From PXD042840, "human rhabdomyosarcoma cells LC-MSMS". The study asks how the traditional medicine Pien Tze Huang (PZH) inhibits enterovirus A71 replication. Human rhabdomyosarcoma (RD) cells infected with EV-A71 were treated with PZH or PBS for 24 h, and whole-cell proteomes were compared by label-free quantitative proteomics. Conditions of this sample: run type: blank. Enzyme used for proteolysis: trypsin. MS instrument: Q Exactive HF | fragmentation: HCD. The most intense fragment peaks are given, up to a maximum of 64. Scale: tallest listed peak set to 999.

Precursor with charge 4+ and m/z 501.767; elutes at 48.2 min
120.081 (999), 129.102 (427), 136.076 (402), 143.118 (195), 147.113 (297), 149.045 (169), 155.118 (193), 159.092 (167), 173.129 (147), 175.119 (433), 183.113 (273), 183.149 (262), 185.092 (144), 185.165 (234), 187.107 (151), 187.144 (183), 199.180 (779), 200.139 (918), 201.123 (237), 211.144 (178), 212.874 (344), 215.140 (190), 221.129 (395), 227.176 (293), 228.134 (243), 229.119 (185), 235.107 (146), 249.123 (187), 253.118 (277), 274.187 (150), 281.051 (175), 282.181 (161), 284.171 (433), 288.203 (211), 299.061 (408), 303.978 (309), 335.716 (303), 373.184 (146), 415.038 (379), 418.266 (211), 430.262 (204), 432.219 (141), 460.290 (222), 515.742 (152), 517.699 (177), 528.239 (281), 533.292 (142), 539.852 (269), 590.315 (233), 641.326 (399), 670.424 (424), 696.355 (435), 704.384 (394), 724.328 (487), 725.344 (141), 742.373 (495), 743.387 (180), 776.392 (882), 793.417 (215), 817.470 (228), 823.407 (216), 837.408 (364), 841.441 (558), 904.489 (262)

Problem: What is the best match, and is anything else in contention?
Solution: NLLSEHEQLVVTLEDHK, 99%

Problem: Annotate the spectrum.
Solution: 129.102 y1-H2O, 147.113 y1, 200.139 a2, 228.134 b2, 284.171 y2, 528.239 y4, 641.326 y5, 725.344 y6-NH3, 742.373 y6, 841.441 y7

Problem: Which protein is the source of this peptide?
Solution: Golgi integral membrane protein 4 (GOLIM4, O00461), residues 205 to 221.

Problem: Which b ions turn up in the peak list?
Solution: b2.